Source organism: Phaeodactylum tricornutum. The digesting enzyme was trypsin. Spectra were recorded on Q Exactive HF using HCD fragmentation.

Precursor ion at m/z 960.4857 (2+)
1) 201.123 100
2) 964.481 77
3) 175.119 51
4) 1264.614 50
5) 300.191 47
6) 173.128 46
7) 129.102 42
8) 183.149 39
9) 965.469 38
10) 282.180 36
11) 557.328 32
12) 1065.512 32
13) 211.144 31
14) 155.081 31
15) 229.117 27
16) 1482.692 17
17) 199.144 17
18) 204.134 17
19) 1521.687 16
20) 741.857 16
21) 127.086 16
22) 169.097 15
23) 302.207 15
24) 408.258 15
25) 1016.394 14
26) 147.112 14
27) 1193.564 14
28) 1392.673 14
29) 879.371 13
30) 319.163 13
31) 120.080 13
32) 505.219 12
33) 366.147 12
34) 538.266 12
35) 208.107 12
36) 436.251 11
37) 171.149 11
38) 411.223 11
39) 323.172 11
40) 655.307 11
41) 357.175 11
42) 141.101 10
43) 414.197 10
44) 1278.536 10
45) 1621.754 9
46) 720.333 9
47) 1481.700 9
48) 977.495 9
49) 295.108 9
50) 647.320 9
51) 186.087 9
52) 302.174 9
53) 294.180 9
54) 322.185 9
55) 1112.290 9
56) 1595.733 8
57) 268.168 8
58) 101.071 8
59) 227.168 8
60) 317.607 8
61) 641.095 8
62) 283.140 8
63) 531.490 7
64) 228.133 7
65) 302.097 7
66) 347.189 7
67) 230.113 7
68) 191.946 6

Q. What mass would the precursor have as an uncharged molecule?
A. 1918.957 Da; that is (m/z − 1.00728) times 2.

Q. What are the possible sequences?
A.
* TVVVEQAQTPSLETFDR (confidence 0.99)

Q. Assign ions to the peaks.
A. 101.07 -> Q immonium, 120.08 -> F immonium, 173.13 -> a2, 175.12 -> y1, 201.12 -> b2, 282.18 -> b3-H2O, 300.19 -> b3, 357.18 -> int. VEQ, 414.20 -> int. QTPS, 538.27 -> y4, 964.48 -> y8, 1065.51 -> y9, 1193.56 -> y10, 1264.61 -> y11, 1392.67 -> y12

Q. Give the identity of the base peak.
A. The identity of the m/z 201.123 peak is b2: the first 2 residues (TV), charge 1+.